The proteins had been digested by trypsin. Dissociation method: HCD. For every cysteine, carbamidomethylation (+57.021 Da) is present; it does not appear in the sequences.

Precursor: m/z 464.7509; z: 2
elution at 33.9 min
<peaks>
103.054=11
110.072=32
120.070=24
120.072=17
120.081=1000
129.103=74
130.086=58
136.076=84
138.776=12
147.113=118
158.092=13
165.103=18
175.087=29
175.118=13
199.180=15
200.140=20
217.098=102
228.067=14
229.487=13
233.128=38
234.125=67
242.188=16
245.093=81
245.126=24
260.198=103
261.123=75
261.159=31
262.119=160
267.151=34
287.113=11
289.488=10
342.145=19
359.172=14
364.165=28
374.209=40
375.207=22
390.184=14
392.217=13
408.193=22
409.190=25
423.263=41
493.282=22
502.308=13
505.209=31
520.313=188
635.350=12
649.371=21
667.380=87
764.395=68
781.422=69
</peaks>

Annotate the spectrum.
y1 +K 147.113; y2 +L 260.198; y3 +Y 423.263; y4 +P 520.313; y5 +F 667.380; y6 +N 781.422; b2 +FN 262.119; b3 +F 409.190; y1-H2O 129.103; y1-NH3 130.086; y2-H2O 242.188; y6-NH3 764.395; b2-NH3 245.093; a2 234.125; PY-CO internal 233.128; FP internal 245.126; PY internal 261.123; NFP internal 359.172; PYL internal 374.209; FPY internal 408.193; immonium F 120.081; immonium Y 136.076

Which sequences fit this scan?
FNFPYLK, probability 99%

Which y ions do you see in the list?
y1, y2, y3, y4, y5 and y6.

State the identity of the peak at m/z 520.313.
It is y4 at m/z 520.313: the last 4 residues (PYLK), charge 1+.